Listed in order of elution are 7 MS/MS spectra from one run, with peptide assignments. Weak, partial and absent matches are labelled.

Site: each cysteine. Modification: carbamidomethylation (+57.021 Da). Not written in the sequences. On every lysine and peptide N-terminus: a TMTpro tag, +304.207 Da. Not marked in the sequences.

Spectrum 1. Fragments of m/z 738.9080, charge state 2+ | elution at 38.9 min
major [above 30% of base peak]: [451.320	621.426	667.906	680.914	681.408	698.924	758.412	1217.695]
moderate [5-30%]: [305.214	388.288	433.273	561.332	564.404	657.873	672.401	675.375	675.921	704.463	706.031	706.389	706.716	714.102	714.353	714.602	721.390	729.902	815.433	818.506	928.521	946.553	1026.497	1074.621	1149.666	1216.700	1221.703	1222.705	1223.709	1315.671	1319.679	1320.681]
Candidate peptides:
* QQNT(ph)GLK	95%
Molecular formula: C48[13C]14H108N13[15N]4O21P
Theoretical neutral mass: 1475.7994 Da
Neutral mass: 1475.801 Da
Interpreted peaks:
305.214,cleaved tag
433.273,b1
451.320,y1
561.332,b2
564.404,y2
621.426,y3
675.375,b3
704.463,y4-H3PO4
729.902,precursor-H2O^2
758.412,b4-H3PO4
815.433,b5-H3PO4
818.506,y5-H3PO4
928.521,b6-H3PO4
1026.497,b6

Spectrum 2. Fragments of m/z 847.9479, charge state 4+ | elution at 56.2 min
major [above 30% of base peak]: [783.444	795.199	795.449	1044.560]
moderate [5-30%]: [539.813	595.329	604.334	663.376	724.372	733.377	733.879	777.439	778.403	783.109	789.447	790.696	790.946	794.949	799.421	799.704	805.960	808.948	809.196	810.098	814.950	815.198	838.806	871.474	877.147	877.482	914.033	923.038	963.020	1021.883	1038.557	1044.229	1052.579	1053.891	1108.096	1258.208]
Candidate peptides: not identified
Neutral mass: 3387.762 Da

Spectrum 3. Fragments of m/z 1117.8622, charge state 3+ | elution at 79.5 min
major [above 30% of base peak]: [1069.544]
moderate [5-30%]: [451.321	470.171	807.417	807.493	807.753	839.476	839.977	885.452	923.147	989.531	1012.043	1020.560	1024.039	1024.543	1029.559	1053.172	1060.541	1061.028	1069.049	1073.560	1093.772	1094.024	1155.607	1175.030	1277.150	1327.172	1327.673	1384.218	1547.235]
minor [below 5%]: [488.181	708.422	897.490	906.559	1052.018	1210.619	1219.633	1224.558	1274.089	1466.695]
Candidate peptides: not identified
Neutral mass: 3350.565 Da

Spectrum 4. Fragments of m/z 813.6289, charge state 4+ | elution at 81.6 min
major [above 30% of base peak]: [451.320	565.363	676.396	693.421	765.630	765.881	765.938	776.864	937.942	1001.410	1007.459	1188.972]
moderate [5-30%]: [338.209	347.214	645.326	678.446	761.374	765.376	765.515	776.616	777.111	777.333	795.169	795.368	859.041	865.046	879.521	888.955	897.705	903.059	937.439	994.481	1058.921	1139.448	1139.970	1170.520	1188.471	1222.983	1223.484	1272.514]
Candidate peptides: not identified
Neutral mass: 3250.486 Da

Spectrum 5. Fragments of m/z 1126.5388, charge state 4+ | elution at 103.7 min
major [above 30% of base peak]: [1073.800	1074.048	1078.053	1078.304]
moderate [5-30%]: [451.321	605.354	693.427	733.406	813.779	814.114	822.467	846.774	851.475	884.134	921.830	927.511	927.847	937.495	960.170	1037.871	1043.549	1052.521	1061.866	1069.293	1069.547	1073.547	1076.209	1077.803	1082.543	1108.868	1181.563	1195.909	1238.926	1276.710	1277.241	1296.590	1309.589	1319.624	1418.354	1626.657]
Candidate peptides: unassigned
Neutral mass: 4502.126 Da

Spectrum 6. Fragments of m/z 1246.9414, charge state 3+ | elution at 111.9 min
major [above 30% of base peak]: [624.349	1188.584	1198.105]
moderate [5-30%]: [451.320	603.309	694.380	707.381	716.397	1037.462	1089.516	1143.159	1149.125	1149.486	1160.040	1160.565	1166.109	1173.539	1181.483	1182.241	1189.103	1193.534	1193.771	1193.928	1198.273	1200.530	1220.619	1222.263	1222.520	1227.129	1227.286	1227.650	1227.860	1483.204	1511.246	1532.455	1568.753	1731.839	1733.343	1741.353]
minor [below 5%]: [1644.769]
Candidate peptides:
* QEYYSNVPQIYEIYDTT(ph)PKDEGELR	75%
* QEYYSNVPQIYEIYDT(ph)TPKDEGELR	10%
The peaks do not settle the modification site.
Neutral mass: 3737.802 Da
Interpreted peaks, assuming the first:
603.309,y5
624.349,y8^2
716.397,y10-H3PO4^2
1089.516,b6
1188.584,b7
1227.129,y18-H3PO4^2
1511.246,b19^2
1568.753,b20^2
1644.769,y11

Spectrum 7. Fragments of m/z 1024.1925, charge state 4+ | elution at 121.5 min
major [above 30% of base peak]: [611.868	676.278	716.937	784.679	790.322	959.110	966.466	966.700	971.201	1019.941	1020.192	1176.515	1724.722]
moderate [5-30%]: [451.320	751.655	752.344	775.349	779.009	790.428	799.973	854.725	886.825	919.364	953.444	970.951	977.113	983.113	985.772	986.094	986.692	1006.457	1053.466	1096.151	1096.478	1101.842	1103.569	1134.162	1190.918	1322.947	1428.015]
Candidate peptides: no reliable match
Neutral mass: 4092.741 Da

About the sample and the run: Taxonomy: Plasmodium falciparum 3D7. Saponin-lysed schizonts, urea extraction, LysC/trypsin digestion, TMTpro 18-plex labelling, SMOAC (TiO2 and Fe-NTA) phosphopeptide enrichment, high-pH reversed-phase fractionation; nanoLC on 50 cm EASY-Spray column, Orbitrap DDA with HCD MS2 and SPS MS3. Digested with trypsin. The mass spectrometer used was Orbitrap Eclipse, with CID as the fragmentation method.